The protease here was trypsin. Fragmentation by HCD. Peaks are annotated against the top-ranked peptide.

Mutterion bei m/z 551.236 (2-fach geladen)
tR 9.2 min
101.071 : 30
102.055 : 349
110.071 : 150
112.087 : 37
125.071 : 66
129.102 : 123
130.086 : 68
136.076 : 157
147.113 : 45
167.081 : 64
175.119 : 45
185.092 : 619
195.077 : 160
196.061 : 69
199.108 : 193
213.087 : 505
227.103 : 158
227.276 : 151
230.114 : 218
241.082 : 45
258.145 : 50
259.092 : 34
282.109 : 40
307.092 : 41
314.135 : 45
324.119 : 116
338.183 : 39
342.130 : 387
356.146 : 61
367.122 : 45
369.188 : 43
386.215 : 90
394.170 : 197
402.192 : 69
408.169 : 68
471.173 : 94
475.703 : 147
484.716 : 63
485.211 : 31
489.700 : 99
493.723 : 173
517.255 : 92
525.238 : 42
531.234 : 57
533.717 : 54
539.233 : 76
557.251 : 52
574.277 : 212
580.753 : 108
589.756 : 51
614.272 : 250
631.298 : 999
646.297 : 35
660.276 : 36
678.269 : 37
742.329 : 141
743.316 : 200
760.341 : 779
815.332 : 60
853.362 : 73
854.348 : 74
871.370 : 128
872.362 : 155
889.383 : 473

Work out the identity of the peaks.
- 230.114: y2 +PN
- 386.215: y3 +R
- 517.255: y4 +M
- 574.277: y5 +G
- 631.298: y6 +G
- 760.341: y7 +E
- 889.383: y8 +E
- 493.723: y9++ +P
- 213.087: b2 +DP
- 342.130: b3 +E
- 471.173: b4 +E
- 872.362: b8
- 485.211: b9++ +P
- 369.188: y3-NH3
- 557.251: y5-NH3
- 614.272: y6-NH3
- 742.329: y7-H2O
- 743.316: y7-NH3
- 871.370: y8-H2O
- 484.716: y9-H2O++
- 195.077: b2-H2O
- 324.119: b3-H2O
- 854.348: b8-H2O
- 185.092: a2
- 314.135: a3
- 199.108: internal PE-CO
- 227.103: internal PE
- 241.082: internal EE-H2O
- 259.092: internal EE
- 356.146: internal PEE
- 402.192: internal GGMR
- 102.055: imm E
- 112.087: imm R-NH3

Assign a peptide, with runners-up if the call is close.
DPEEGGMRPN
Conf.: 99%

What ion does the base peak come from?
The peak at m/z 631.298 is the ion y6, which here means the last 6 residues (GGMRPN), charge 1+.

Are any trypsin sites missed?
No missed sites.